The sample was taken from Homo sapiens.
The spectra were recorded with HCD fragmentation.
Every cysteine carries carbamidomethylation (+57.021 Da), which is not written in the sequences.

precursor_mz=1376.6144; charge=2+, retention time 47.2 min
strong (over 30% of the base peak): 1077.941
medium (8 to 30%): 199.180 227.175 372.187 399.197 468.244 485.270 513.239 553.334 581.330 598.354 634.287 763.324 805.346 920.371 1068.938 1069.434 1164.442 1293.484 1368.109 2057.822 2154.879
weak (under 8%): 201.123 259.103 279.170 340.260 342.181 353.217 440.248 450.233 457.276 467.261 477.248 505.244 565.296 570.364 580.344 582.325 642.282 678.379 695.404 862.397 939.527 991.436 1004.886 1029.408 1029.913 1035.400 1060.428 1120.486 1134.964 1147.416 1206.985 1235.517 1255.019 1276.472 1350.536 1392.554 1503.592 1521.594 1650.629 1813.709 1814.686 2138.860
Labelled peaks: 1077.941 y17^2, 1069.434 y17-NH3^2, 227.175 b2, 2154.879 y17, 598.354 b6, 1293.484 y10, 372.187 internal-LSGN, 581.330 b6-NH3, 2057.822 y16, 199.180 a2, 805.346 y6, 634.287 internal-PPFYE, 1368.109 parent-NH3^2, 920.371 y7, 1068.938 y17-H2O^2, 399.197 y3, 513.239 y4, 763.324 internal-PPFYEE, 1164.442 y9, 1650.629 y13, 342.181 internal-PPF, 1521.594 y12, 1035.400 y8, 1392.554 y11, 505.244 internal-PPFY, 340.260 b3, 259.103 internal-SGN, 1813.709 y14, 201.123 internal-LS, 1029.913 y16^2 isotope, 642.282 y5, 678.379 b7-NH3, 1503.592 y12-H2O, 580.344 b6-H2O, 695.404 b7, 1206.985 y20^2, 1029.408 y16^2, 1147.416 y9-NH3, 1134.964 y18^2, 939.527 b9, 1255.019 y21-NH3^2
Best candidate: ILLSGNPPFYEEVEEDDYENHDK
Confidence: 0.99
Other contenders: none found
Modifications: none | Theoretical neutral mass: 2751.2188 Da | Mass error: -1.6 ppm | Protein: CaM kinase-like vesicle-associated protein (CAMKV, Q8NCB2) | Precursor neutral mass: 2751.214 Da | Stretches of unproven order: S4-G5, P8-F9, H21-K23